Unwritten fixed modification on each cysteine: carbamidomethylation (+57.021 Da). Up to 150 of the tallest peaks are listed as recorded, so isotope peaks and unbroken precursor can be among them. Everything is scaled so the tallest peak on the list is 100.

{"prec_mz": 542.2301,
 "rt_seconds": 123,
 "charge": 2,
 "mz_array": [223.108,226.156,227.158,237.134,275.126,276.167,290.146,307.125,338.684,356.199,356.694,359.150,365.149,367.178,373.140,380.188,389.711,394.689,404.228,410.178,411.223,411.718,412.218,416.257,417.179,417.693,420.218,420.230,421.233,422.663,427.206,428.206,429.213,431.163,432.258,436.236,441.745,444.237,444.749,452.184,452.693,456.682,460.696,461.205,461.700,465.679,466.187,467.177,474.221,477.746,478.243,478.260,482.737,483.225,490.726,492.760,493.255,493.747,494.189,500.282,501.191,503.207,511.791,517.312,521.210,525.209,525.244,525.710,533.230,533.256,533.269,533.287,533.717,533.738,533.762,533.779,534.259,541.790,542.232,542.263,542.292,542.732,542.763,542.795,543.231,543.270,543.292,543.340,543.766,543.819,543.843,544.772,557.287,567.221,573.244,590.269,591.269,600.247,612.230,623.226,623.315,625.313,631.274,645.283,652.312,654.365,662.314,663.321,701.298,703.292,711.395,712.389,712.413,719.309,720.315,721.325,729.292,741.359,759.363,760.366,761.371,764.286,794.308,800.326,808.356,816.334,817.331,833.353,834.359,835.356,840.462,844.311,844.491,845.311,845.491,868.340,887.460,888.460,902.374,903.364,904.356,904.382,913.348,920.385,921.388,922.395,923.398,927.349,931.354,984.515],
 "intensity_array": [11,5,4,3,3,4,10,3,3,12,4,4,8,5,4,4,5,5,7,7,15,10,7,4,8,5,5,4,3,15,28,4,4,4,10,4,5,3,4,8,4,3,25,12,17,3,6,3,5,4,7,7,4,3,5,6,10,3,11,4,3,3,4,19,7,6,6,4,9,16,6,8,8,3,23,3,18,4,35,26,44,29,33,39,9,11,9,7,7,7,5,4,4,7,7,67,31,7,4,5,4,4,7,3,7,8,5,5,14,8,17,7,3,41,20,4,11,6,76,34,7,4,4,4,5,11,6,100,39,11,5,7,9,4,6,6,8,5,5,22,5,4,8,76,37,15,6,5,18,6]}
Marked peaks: 223.108 = a2, 290.146 = y2, 365.149 = b3, 410.178 = y3-NH3, 417.179 = y6^2+, 427.206 = y3, 428.206 = y3 13C, 452.184 = y7-NH3^2+, 460.696 = y7^2+, 494.189 = b4, 533.230 = precursor-H2O^2+, 533.717 = precursor-NH3^2+, 542.232 = precursor^2+, 542.732 = precursor^2+ 13C, 543.231 = precursor^2+ 13C2, 573.244 = y4-NH3, 590.269 = y4, 591.269 = y4 13C, 701.298 = y5-H2O, 719.309 = y5, 720.315 = y5 13C, 794.308 = b6, 816.334 = y6-NH3, 817.331 = y6-NH3 13C, 833.353 = y6, 834.359 = y6 13C, 835.356 = y6 13C2, 902.374 = y7-H2O, 903.364 = y7-NH3, 920.385 = y7, 921.388 = y7 13C, 922.395 = y7 13C2, 923.398 = y7 13C3
Interpretation: YSNEYHDR - 99%
Modifications: none
Molecular formula: C46H62N14O17
Calculated monoisotopic mass: 1082.4417 Da
Bond coverage: 6 of 7
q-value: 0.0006
Precursor neutral mass: 1082.446 Da
Order not fixed by the main ion series: D7-R8

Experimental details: Derived from Adineta vaga. Proteins were proteolysed with trypsin. Which instrument? timsTOF Pro.